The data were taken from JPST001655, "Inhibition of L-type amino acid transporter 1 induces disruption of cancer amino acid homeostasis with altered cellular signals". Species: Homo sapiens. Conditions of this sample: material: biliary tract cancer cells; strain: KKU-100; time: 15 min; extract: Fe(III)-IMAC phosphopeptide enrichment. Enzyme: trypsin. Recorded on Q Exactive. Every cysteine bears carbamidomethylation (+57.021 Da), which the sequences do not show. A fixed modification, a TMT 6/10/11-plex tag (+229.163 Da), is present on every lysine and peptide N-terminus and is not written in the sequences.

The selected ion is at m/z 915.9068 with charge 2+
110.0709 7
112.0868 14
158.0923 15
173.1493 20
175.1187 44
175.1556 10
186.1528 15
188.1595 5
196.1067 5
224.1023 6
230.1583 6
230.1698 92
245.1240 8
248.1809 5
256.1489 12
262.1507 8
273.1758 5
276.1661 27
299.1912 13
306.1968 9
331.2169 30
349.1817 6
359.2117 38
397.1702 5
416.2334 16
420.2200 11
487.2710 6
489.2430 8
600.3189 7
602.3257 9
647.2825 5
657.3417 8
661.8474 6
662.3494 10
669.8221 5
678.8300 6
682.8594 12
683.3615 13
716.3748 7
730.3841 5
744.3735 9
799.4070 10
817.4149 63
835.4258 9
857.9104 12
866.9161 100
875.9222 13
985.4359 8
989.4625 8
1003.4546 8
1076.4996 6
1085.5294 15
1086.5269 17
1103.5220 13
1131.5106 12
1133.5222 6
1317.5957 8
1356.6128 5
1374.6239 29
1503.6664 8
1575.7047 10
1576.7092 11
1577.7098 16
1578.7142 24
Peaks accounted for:
  112.0868 immonium R-NH3
  158.0923 y1-NH3
  175.1187 y1
  230.1698 whole tag
  245.1240 y2-NH3
  262.1507 y2
  331.2169 a1
  349.1817 y3
  359.2117 b1
  416.2334 b2
  420.2200 y4
  489.2430 y5-H3PO4
  600.3189 b4
  602.3257 y6-H3PO4
  657.3417 b5
  716.3748 a6
  730.3841 y7-H3PO4
  744.3735 b6
  817.4149 y8-H3PO4
  866.9161 precursor-H3PO4++
  985.4359 b9-H2O
  989.4625 y10-H3PO4
  1003.4546 b9
  1076.4996 y11-H3PO4
  1103.5220 a10
  1131.5106 b10
  1133.5222 y12-H3PO4
  1317.5957 y14-H3PO4
  1374.6239 y15-H3PO4
Possible identities:
* EGPSGSGDSQLS[+79.9663]ASSR: 0.98
Modifications: phosphorylation on S12; Molecular formula: C66[13C]4H117N21[15N]O33P; Calculated mass: 1829.7996 Da; Precursor mass error: -0.3 ppm; Protein: General transcription factor 3C polypeptide 1 (GTF3C1, Q12789); Location: 743-758; Residues whose order the peaks leave open: P3-S4, G7-S9, L11-S12